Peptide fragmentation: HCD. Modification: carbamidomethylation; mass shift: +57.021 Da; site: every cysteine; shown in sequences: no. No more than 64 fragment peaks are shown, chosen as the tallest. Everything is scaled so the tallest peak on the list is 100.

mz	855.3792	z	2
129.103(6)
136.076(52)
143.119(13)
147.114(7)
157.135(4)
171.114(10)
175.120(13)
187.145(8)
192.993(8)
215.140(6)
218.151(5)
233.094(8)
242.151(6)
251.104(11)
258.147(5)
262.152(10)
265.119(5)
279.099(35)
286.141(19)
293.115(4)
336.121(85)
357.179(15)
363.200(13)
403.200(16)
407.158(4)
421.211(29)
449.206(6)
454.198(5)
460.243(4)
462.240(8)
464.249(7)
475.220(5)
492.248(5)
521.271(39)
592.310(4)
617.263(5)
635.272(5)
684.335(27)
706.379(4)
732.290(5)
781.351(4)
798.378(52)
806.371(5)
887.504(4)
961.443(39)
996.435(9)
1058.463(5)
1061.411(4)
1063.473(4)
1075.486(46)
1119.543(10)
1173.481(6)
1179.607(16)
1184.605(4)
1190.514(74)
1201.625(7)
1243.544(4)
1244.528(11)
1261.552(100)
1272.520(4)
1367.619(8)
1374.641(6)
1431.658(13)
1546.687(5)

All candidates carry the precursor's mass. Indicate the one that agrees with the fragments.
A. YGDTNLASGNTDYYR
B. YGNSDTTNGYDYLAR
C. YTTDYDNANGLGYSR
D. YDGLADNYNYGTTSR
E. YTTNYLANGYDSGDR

D fits best. Ion matches (b and y): 4 for A, 2 for B, 4 for C, 18 for D and 3 for E.

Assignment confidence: 99%
Peak annotations: y11 at 1261.552, b3 at 336.121, y10 at 1190.514, y7 at 798.378, imm(Y) at 136.076, y9 at 1075.486, y5 at 521.271, y8 at 961.443, b2 at 279.099, a4 at 421.211, y6 at 684.335, internal-DGL at 286.141, internal-DGLA at 357.179, internal-GL-CO at 143.119, y13 at 1431.658, y1 at 175.120, y3 at 363.200, y11-NH3 at 1244.528, a2 at 251.104, internal-GL at 171.114, y2 at 262.152, y4 at 464.249, b4 at 449.206, y10-NH3 at 1173.481, y12 at 1374.641, internal-GLA at 242.151, y14 at 1546.687, b6-H2O at 617.263, y9-NH3 at 1058.463, b6 at 635.272, b7-NH3 at 732.290, y7-NH3 at 781.351, y11-H2O at 1243.544